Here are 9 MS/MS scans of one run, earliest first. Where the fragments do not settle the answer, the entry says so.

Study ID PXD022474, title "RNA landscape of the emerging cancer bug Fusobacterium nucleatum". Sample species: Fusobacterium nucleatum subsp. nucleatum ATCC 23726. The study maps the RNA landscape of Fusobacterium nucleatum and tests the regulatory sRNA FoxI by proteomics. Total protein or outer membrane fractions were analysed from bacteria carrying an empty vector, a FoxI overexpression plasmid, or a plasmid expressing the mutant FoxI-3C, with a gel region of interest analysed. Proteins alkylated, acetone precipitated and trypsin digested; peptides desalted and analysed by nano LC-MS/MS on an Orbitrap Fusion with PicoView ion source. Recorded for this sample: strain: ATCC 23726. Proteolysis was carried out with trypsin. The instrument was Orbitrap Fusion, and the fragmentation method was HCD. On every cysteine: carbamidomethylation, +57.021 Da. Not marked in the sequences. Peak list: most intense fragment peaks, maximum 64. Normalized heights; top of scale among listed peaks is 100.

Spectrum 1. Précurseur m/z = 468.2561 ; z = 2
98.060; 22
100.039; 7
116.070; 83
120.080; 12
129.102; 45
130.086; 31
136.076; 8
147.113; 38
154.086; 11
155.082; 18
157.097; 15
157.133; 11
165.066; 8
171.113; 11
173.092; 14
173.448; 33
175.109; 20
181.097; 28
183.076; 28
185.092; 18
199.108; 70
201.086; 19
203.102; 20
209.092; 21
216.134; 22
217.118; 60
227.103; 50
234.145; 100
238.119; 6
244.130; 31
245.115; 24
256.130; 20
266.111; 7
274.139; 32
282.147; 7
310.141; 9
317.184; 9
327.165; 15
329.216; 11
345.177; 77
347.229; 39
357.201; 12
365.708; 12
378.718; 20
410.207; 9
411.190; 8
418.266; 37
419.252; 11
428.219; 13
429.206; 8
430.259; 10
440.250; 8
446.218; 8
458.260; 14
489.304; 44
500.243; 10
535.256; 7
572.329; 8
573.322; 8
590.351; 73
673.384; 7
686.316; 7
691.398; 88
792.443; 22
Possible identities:
- [Acetyl]-TTTTAAISK (0.90)
Identified fragments: 116.070 a1; 129.102 y1-H2O; 130.086 y1-NH3; 147.113 y1; 155.082 internal TA-H2O; 173.092 internal TA; 175.109 internal TT-CO; 185.092 internal TT-H2O; 203.102 internal TT; 216.134 y2-H2O; 217.118 a2; 227.103 b2-H2O; 234.145 y2; 244.130 internal TAA; 245.115 b2; 256.130 internal TTA-H2O; 274.139 internal TTA; 329.216 y3-H2O; 345.177 internal TTAA; 347.229 y3; 418.266 y4; 489.304 y5; 573.322 y6-NH3; 590.351 y6; 673.384 y7-H2O; 691.398 y7; 792.443 y8

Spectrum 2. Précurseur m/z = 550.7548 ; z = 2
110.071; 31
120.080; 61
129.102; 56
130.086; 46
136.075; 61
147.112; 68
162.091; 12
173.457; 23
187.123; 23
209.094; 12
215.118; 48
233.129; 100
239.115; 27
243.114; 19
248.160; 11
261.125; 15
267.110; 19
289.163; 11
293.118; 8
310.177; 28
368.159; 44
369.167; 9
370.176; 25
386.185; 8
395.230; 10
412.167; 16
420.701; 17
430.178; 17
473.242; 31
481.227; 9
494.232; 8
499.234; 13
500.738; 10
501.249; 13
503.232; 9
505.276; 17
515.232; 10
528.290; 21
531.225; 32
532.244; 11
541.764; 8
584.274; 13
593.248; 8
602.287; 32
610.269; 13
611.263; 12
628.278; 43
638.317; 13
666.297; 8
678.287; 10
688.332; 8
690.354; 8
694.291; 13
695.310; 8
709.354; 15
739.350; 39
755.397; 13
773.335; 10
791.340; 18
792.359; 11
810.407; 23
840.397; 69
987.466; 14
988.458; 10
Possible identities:
- [Acetyl]-AFTHEYYK (0.90)
Identified fragments: 110.071 H immonium; 120.080 F immonium; 129.102 y1-H2O; 130.086 y1-NH3; 136.075 Y immonium; 147.112 y1; 233.129 a2; 239.115 internal TH; 243.114 b2-H2O; 261.125 b2; 267.110 internal HE; 293.118 internal EY; 310.177 y2; 368.159 internal THE; 370.176 y5++; 386.185 internal FTH; 412.167 internal HEY-H2O; 420.701 y6++; 430.178 internal HEY; 473.242 y3; 481.227 b4-H2O; 494.232 y7++; 499.234 b4; 531.225 internal THEY; 584.274 y4-H2O; 602.287 y4; 610.269 b5-H2O; 628.278 b5; 739.350 y5; 773.335 b6-H2O; 791.340 b6; 840.397 y6; 987.466 y7

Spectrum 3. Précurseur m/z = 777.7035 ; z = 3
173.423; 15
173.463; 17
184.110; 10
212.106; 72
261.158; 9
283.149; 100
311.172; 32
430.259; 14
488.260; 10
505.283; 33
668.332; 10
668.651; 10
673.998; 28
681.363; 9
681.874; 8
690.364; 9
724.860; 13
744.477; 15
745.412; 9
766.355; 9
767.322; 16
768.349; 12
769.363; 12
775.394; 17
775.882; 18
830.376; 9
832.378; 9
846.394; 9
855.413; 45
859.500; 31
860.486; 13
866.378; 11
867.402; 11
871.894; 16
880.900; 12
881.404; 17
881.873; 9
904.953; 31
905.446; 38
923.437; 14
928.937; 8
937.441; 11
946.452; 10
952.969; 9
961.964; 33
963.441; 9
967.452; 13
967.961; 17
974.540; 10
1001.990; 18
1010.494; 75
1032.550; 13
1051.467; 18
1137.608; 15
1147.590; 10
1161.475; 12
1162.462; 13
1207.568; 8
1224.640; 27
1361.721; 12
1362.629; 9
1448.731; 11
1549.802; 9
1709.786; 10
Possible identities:
- FYPNVCTSHSYDDRINTIK with an M+1 precursor (0.99)
Identified fragments: 283.149 a2; 430.259 y7++; 673.998 y17+++; 681.363 y11++; 724.860 y12++; 744.477 y6; 775.394 y13++; 846.394 y14-H2O++; 855.413 y14++; 859.500 y7; 904.953 y15++; 952.969 y16-H2O++; 961.964 y16++; 974.540 y8; 1001.990 y17-NH3++; 1010.494 y17++; 1137.608 y9; 1224.640 y10; 1361.721 y11; 1448.731 y12; 1549.802 y13; 1709.786 y14

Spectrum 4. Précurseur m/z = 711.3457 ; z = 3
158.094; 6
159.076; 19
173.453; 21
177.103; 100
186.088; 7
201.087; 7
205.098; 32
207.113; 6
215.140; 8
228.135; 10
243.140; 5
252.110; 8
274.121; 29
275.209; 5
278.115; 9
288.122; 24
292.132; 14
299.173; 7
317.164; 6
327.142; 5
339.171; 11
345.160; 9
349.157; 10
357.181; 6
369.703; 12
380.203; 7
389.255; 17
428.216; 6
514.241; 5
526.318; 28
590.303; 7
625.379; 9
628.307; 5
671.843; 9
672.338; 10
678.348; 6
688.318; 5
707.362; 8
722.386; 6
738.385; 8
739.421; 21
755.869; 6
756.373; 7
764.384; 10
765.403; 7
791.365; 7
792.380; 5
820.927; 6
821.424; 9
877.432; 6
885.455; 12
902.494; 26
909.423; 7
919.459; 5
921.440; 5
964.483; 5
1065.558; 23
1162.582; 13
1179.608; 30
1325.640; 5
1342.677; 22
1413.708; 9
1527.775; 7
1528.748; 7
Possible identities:
- GFSAELNAYNYYNVHNKK (0.99)
Identified fragments: 158.094 internal NA-CO; 159.076 internal SA; 177.103 a2; 186.088 internal NA; 201.087 internal AE; 205.098 b2; 228.135 internal LN; 252.110 internal HN; 274.121 b3-H2O; 275.209 y2; 278.115 internal YN; 288.122 internal SAE; 292.132 b3; 299.173 internal LNA; 339.171 internal ELN-H2O; 345.160 b4-H2O; 349.157 internal NAY; 357.181 internal ELN; 389.255 y3; 428.216 internal AELN; 526.318 y4; 590.303 y9++; 625.379 y5; 671.843 y10++; 707.362 y11++; 722.386 y6-NH3; 739.421 y6; 755.869 y12-NH3++; 756.373 y12-NH3++ 13C; 764.384 y12++; 820.927 y13++; 821.424 y13++ 13C; 885.455 y7-NH3; 902.494 y7; 964.483 y16++; 1065.558 y8; 1162.582 y9-NH3; 1179.608 y9; 1325.640 y10-NH3; 1342.677 y10; 1413.708 y11; 1527.775 y12

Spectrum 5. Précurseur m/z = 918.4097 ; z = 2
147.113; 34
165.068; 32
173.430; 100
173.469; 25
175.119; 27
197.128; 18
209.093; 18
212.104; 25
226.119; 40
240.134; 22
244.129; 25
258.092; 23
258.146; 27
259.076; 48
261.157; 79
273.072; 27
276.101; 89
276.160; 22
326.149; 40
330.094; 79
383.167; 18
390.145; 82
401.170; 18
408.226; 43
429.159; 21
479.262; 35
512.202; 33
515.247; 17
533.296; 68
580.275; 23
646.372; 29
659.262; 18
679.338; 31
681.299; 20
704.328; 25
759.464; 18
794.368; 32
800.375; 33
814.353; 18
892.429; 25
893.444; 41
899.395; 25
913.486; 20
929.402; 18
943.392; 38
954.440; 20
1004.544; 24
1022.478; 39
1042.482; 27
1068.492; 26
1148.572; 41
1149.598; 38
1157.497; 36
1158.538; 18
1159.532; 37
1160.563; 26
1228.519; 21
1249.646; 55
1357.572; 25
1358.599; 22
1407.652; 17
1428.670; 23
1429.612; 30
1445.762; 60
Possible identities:
- [Carbamyl]-DNGVTFHEVDAEAFNK (0.65)
Identified fragments: 147.113 y1; 240.134 internal GVT-H2O; 244.129 y2-NH3; 258.146 internal GVT; 261.157 y2; 408.226 y3; 479.262 y4; 512.202 b5-H2O; 580.275 y10++; 679.338 y6; 704.328 y12++; 794.368 y7; 814.353 b7; 893.444 y8; 943.392 b8; 1022.478 y9; 1157.497 b10; 1159.532 y10; 1228.519 b11; 1357.572 b12; 1407.652 y12

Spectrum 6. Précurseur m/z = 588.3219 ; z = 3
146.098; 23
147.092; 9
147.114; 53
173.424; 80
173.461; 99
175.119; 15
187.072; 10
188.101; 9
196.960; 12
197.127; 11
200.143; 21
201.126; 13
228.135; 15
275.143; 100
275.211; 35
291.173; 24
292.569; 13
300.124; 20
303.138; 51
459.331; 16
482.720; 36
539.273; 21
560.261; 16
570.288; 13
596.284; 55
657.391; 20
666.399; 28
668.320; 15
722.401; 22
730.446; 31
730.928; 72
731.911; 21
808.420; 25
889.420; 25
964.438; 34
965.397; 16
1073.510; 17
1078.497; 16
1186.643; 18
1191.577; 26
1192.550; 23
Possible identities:
- [Delta:H(2)C(2)]-FEFNRDELNLALKK (0.75)
Identified fragments: 146.098 a1; 147.114 y1; 275.143 a2; 275.211 y2; 303.138 b2; 459.331 y4; 482.720 b7++; 596.284 b9++; 657.391 y11++; 722.401 y12-NH3++; 730.928 y12++; 964.438 b7; 1191.577 b9

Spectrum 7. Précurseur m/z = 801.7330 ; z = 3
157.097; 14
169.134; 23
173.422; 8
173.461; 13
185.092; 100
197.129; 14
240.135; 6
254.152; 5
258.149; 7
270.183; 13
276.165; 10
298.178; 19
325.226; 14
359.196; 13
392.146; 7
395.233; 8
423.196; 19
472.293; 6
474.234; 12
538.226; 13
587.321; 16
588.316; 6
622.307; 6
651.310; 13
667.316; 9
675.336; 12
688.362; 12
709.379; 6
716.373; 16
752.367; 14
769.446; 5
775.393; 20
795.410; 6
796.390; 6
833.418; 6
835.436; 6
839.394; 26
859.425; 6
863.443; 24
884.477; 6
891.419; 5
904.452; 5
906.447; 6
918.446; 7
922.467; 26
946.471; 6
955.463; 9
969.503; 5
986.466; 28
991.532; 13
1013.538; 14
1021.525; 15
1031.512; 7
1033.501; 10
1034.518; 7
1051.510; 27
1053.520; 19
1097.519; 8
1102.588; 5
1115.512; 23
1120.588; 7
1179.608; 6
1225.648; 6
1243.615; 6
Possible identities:
- [Delta:H(2)C(2)]-TGLPVKFDEFKEFSTLDM[Oxidation]EK (0.85)
Identified fragments: 157.097 a2; 169.134 internal PV-CO; 185.092 b2; 197.129 internal PV; 258.149 y2-H2O; 270.183 a3; 298.178 b3; 325.226 internal PVK; 359.196 y3-CH4SO; 395.233 b4; 423.196 y3; 538.226 y4; 622.307 y10++; 651.310 y5; 688.362 y6-CH4SO; 709.379 b12++; 716.373 internal PVKFDE; 752.367 y6; 775.393 y7-CH4SO; 839.394 y7; 891.419 y14++; 922.467 y8-CH4SO; 946.471 y15-H2O++; 955.463 y15++; 986.466 y8; 1013.538 b9; 1021.525 y17-CH4SO++; 1051.510 y9-CH4SO; 1053.520 y17++; 1115.512 y9; 1179.608 y10-CH4SO; 1243.615 y10

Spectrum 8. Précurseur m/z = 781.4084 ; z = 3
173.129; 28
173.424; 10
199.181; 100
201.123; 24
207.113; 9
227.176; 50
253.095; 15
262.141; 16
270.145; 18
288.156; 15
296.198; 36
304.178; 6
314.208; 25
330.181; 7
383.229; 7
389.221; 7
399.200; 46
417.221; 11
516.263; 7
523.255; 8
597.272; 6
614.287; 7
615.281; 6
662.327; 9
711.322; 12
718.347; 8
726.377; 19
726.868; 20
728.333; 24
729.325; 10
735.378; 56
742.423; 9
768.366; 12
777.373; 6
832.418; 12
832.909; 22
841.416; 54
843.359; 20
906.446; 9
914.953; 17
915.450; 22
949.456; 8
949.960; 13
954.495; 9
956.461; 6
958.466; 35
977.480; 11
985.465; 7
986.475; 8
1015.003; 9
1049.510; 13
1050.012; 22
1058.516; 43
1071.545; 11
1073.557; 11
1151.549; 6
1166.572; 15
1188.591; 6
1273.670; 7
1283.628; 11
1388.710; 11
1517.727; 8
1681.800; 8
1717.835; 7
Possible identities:
- LLSLSFPDFRPLIN[Deamidated]NTNHDK (0.75)
- LLSLSFPDFRPLINN[Deamidated]TNHDK (0.15)
- LLSLSFPDFRPLINNTN[Deamidated]HDK (0.05)
Identified fragments for the leading candidate: 173.129 internal LS-CO; 199.181 a2; 201.123 internal LS; 227.176 b2; 253.095 internal HD; 262.141 y2; 270.145 internal SLS-H2O; 288.156 internal SLS; 296.198 b3-H2O; 304.178 internal FR; 314.208 b3; 399.200 y3; 597.272 y5-NH3; 614.287 y5; 726.377 y12-H2O++; 726.868 y12-NH3++; 728.333 y6; 735.378 y12++; 832.418 y14-H2O++; 832.909 y14-NH3++; 841.416 y14++; 843.359 y7; 906.446 y15-NH3++; 914.953 y15++; 915.450 y15++ 13C; 949.456 y16-H2O++; 949.960 y16-NH3++; 956.461 y8; 958.466 y16++; 1015.003 y17++; 1049.510 y18-H2O++; 1050.012 y18-NH3++; 1058.516 y18++; 1166.572 y10; 1273.670 b11; 1681.800 y14

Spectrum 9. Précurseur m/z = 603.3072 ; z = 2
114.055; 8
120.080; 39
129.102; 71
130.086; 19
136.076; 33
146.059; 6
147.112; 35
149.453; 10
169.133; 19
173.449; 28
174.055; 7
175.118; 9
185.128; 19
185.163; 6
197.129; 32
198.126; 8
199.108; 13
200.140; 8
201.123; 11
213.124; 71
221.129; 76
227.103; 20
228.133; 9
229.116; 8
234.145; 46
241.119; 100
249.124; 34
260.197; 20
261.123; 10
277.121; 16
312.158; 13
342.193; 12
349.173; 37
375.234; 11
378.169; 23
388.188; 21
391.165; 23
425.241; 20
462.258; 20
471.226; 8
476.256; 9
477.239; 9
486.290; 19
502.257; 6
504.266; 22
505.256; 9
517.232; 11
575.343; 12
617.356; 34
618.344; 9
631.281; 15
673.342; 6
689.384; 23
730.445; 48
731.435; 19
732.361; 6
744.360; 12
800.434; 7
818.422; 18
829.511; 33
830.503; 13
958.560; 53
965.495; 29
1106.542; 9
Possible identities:
- [Delta:H(2)C(2)]-VDFENLIDSK (0.85)
Identified fragments: 120.080 F immonium; 129.102 y1-H2O; 130.086 y1-NH3; 147.112 y1; 213.124 a2; 234.145 y2; 241.119 b2; 349.173 y3; 388.188 b3; 391.165 internal FEN; 462.258 y4; 517.232 b4; 575.343 y5; 631.281 b5; 689.384 y6; 744.360 b6; 818.422 y7; 965.495 y8